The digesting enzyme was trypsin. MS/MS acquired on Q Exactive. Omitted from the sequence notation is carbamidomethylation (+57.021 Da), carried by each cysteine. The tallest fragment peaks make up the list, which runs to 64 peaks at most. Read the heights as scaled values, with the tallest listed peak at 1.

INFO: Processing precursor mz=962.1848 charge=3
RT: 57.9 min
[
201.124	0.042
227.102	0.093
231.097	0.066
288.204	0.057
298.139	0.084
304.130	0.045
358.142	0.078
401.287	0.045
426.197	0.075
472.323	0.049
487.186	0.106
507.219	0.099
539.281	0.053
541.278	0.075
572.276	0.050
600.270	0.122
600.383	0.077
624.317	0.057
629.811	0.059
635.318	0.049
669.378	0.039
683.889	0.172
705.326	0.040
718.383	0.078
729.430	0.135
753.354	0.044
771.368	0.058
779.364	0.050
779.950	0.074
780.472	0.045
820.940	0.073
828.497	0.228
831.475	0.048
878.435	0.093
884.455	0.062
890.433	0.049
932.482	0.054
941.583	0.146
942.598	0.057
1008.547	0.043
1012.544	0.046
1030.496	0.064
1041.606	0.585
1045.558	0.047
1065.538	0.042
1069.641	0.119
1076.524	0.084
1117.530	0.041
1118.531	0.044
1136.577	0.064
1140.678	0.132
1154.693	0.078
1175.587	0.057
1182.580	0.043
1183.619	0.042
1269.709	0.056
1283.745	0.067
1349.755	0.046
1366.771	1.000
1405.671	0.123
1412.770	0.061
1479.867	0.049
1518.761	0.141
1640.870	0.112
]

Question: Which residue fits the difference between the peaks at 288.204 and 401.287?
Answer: The observed gap, 113.083, agrees with the residue mass of leucine or isoleucine (L/I), 113.084.

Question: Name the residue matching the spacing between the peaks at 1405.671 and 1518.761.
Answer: The spacing of 113.090 matches leucine or isoleucine (L/I), whose residue mass is 113.084.

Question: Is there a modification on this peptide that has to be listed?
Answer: Nope.

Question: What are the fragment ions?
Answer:
201.124 int. VT
227.102 int. PE
231.097 int. TE
288.204 y2
298.139 int. PEA
304.130 b3-H2O
401.287 y3
426.197 int. PEAQ
472.323 y4
507.219 b5
539.281 int. PEAQL
541.278 int. PGTWV
600.383 y5
629.811 b12-H2O++
635.318 b6
683.889 y12++
729.430 y6
771.368 b8-H2O
828.497 y7
890.433 b9
941.583 y8
1069.641 y9
1076.524 b10
1140.678 y10
1175.587 b11
1269.709 y11
1349.755 y12-NH3
1366.771 y12
1405.671 b13
1479.867 y13
1518.761 b14

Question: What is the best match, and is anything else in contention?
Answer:
#1 SSFNAKPGTWVTEIPEAQLVEQAIIR (strong, 90%)

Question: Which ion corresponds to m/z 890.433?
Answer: The peak at m/z 890.433 is the ion b9, which here means the first 9 residues (SSFNAKPGT), charge 1+.

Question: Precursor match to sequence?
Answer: Theory gives m/z 962.1783; the error is then +6.8 ppm.